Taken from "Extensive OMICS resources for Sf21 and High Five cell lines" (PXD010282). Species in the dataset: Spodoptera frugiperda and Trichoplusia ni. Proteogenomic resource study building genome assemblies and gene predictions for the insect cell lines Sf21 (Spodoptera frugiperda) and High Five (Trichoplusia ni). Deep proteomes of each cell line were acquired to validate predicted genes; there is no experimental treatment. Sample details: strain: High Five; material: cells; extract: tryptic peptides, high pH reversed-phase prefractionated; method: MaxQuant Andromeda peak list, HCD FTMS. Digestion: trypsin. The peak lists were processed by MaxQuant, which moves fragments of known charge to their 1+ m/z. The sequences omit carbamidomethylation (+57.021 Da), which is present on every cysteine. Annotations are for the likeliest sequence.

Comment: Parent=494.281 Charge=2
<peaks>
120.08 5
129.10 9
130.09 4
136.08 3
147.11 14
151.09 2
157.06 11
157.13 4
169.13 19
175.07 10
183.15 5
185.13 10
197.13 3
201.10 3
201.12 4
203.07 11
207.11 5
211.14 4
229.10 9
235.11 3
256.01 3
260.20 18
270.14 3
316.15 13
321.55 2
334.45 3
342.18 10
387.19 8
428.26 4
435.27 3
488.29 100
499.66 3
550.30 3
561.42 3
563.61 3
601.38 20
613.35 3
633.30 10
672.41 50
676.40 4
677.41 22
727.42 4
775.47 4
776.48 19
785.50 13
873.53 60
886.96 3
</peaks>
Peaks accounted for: 147.11 y1; 260.20 y2; 488.29 y4; 601.38 y5; 672.41 y6; 785.50 y7; 203.07 b2; 316.15 b3; 387.19 b4; 129.10 y1-H2O; 130.09 y1-NH3; 175.07 a2; 157.13 int. IA-CO; 183.15 int. IP-CO; 185.13 int. IA; 201.10 int. PM-CO; 211.14 int. IP; 229.10 int. PM; 342.18 int. IPM
What it could be:
- SDIAIPMLK	very high
PTMs: none
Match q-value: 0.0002
Order not shown by the fragments: S1-D2, P6-M7